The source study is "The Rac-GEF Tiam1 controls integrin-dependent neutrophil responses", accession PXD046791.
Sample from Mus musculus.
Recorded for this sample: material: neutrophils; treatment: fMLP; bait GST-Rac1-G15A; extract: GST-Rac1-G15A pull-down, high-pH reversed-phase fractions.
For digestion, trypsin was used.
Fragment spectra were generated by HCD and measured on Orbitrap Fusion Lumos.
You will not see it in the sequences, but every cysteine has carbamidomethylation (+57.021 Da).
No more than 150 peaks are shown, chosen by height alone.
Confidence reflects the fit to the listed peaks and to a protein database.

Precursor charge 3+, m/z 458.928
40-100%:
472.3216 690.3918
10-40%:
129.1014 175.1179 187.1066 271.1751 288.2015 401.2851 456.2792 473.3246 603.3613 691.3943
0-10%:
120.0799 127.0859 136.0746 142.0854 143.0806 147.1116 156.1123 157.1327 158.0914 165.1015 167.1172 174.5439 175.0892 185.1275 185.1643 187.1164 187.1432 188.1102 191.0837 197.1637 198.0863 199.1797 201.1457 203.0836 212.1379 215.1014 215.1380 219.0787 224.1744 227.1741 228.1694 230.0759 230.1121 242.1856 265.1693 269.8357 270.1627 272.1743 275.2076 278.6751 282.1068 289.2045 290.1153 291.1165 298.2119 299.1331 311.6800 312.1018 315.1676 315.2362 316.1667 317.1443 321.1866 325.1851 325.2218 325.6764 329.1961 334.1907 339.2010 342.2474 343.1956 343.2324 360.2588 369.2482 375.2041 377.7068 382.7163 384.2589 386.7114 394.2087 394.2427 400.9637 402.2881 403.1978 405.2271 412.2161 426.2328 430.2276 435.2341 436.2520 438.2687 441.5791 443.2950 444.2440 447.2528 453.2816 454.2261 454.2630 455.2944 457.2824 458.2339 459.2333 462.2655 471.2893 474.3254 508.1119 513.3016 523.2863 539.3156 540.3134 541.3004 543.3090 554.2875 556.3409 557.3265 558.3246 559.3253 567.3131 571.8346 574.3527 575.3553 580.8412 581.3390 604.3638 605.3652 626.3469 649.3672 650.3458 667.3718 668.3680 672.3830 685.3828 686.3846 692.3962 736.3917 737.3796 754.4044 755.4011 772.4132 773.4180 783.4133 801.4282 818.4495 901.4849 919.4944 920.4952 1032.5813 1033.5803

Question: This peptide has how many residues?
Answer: It has 12 residues.

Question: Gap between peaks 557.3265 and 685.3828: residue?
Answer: The observed gap, 128.0563, agrees with the residue mass of glutamine (Q), 128.0586.

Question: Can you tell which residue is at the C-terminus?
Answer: That is arginine (R).

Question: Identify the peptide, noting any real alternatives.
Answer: DVKLTQSMAIIR
Certainty: 99%

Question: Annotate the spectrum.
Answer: y1 = 175.1179 | y2 = 288.2015 | y3 = 401.2851 | y3^2 = 201.1457 | y4 = 472.3216 | y5 = 603.3613 | y6 = 690.3918 | y7 = 818.4495 | y8 = 919.4944 | y9 = 1032.5813 | y10^2 = 580.8412 | b2 = 215.1014 | b3 = 343.1956 | b4 = 456.2792 | b5 = 557.3265 | b6 = 685.3828 | b7 = 772.4132 | b7^2 = 386.7114 | y1-NH3 = 158.0914 | y2-NH3 = 271.1751 | y3-NH3 = 384.2589 | y4-NH3 = 455.2944 | y6-H2O = 672.3830 | y7-NH3 = 801.4282 | y8-H2O = 901.4849 | y10-H2O^2 = 571.8346 | b3-H2O = 325.1851 | b4-H2O = 438.2687 | b5-H2O = 539.3156 | b5-H2O^2 = 270.1627 | b6-H2O = 667.3718 | b6-H2O^2 = 334.1907 | b7-H2O = 754.4044 | b7-H2O^2 = 377.7068 | a2 = 187.1066 | int. AI-CO = 157.1327 | int. MA-CO = 175.0892 | int. AI = 185.1275 | int. LT-CO = 187.1432 | int. SM-CO = 191.0837 | int. II-CO = 199.1797 | int. MA = 203.0836 | int. LT = 215.1380 | int. SM = 219.0787 | int. II = 227.1741 | int. VK = 228.1694 | int. TQ = 230.1121 | int. KL = 242.1856 | int. SMA = 290.1153 | int. AII = 298.2119 | int. TQS-H2O = 299.1331 | int. MAI = 316.1667 | int. TQS = 317.1443 | int. KLT-H2O = 325.2218 | int. KLT = 343.2324 | int. SMAI = 403.1978 | int. LTQS = 430.2276 | int. KLTQ = 471.2893 | a2 isotope = 188.1102 | y2 isotope = 289.2045 | int. SMA isotope = 291.1165 | y3 isotope = 402.2881 | b4 isotope = 457.2824 | y4 isotope = 473.3246 | y4 2nd isotope = 474.3254 | b5 isotope = 558.3246 | b5 2nd isotope = 559.3253 | y10^2 isotope = 581.3390 | y5 isotope = 604.3638 | y5 2nd isotope = 605.3652 | b6 isotope = 686.3846 | y6 isotope = 691.3943 | y6 2nd isotope = 692.3962 | b7-H2O isotope = 755.4011 | b7 isotope = 773.4180 | y8 isotope = 920.4952 | y9 isotope = 1033.5803

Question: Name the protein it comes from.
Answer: Glutathione S-transferase class-mu 26 kDa isozyme (P08515, Schistosoma japonicum), residues 62 to 73.

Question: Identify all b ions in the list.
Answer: b2, b3, b4, b5, b6 and b7.

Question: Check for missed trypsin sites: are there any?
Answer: 1 left uncut: after K3.